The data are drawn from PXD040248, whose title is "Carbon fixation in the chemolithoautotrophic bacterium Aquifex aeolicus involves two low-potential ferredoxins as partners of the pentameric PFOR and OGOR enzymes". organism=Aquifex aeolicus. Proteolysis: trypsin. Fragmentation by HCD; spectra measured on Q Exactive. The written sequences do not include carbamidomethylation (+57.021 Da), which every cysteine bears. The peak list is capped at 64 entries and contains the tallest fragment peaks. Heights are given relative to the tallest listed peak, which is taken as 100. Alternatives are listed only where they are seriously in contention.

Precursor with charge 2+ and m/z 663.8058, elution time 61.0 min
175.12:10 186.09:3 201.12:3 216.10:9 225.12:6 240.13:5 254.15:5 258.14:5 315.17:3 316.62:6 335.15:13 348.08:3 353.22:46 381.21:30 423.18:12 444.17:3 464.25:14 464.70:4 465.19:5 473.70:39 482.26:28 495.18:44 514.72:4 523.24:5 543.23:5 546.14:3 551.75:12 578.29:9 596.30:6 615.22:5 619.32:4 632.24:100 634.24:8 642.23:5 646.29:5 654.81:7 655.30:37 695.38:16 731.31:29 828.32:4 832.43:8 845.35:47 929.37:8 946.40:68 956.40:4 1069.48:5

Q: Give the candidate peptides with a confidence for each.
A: [Gln->pyro-Glu]-QLGVTNVHCCR (0.99)

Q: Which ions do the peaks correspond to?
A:
ion	m/z
y1	175.12
y2	335.15
y3	495.18
y4	632.24
y5	731.31
y6	845.35
y6++	423.18
y7	946.40
y7++	473.70
y8++	523.24
y9++	551.75
b2	225.12
b4	381.21
b5	482.26
b6	596.30
b7	695.38
b8	832.43
y4-NH3	615.22
y6-NH3	828.32
y7-NH3	929.37
y7-H2O++	464.70
y7-NH3++	465.19
y8-NH3++	514.72
y9-NH3++	543.23
b5-H2O	464.25
b6-H2O	578.29
a3	254.15
a4	353.22
prec-H2O++	654.81
prec-NH3++	655.30
internal VT	201.12
internal TN	216.10
internal GVT-H2O	240.13
internal GVT	258.14
internal VTN	315.17

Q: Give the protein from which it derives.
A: CoB--CoM heterodisulfide reductase iron-sulfur subunit A family protein (ENJ61_02095, A0A7C5Q1K0), residues 171 to 181.

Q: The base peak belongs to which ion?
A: m/z 632.24 is labelled y4, which refers to the last 4 residues (HCCR), charge 1+.

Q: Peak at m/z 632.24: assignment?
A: mz=632.24; ion=y4; description=the last 4 residues (HCCR), charge 1+

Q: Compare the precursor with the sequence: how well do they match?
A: The deviation from the calculated m/z of 663.8057 is +0.1 ppm.